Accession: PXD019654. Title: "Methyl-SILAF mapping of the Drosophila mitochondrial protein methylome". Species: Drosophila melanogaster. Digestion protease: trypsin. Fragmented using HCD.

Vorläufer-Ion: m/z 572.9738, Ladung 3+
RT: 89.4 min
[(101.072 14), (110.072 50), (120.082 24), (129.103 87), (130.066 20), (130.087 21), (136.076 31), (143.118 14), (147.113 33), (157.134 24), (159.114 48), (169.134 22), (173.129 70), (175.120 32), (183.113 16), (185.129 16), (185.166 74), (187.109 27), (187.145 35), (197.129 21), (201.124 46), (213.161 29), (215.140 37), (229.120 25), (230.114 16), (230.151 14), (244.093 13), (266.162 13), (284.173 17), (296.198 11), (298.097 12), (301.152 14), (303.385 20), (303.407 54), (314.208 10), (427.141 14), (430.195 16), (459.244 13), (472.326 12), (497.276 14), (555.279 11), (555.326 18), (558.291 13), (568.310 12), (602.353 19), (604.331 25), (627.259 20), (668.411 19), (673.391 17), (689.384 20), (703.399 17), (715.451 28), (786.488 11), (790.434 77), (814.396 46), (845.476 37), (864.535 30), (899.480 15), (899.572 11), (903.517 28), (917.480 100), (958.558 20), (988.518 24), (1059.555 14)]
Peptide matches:
1. LDADKDGVISVNEITK | 90%
Molecular formula: C73H125N19O28 | Mass error: +3.2 ppm | Matched intensity: 25% | Source protein: Mitochondrial proton/calcium exchanger protein (Letm1, P91927) | Species: Drosophila melanogaster | Neutral mass: 1715.900 Da | Residues the ladder does not order: L1-D2, A3-V8, N12-T15
Ions assigned:
[(101.072 14) ?, (110.072 50) ?, (120.082 24) ?, (129.103 87) y1-H2O, (130.066 20) ?, (130.087 21) y1-NH3, (136.076 31) ?, (143.118 14) ?, (147.113 33) y1, (157.134 24) ?, (159.114 48) ?, (169.134 22) ?, (173.129 70) ?, (175.120 32) ?, (183.113 16) ?, (185.129 16) ?, (185.166 74) ?, (187.109 27) ?, (187.145 35) ?, (197.129 21) ?, (201.124 46) a2, (213.161 29) ?, (215.140 37) ?, (229.120 25) b2, (230.114 16) ?, (230.151 14) y2-H2O, (244.093 13) ?, (266.162 13) ?, (284.173 17) ?, (296.198 11) ?, (298.097 12) ?, (301.152 14) ?, (303.385 20) ?, (303.407 54) ?, (314.208 10) ?, (427.141 14) ?, (430.195 16) ?, (459.244 13) ?, (472.326 12) ?, (497.276 14) ?, (555.279 11) ?, (555.326 18) ?, (558.291 13) ?, (568.310 12) ?, (602.353 19) ?, (604.331 25) y5, (627.259 20) ?, (668.411 19) ?, (673.391 17) ?, (689.384 20) ?, (703.399 17) y6, (715.451 28) ?, (786.488 11) ?, (790.434 77) y7, (814.396 46) b8, (845.476 37) ?, (864.535 30) ?, (899.480 15) ?, (899.572 11) ?, (903.517 28) y8, (917.480 100) ?, (958.558 20) ?, (988.518 24) ?, (1059.555 14) ?]
Probably co-isolated: VLTLASAAAPMSPETKK, 3+, precursor 572.32. Ions: b2 213.161, b3 314.208, y5 602.353, y6 689.384, y8 917.480, y9 988.518, y10 1059.555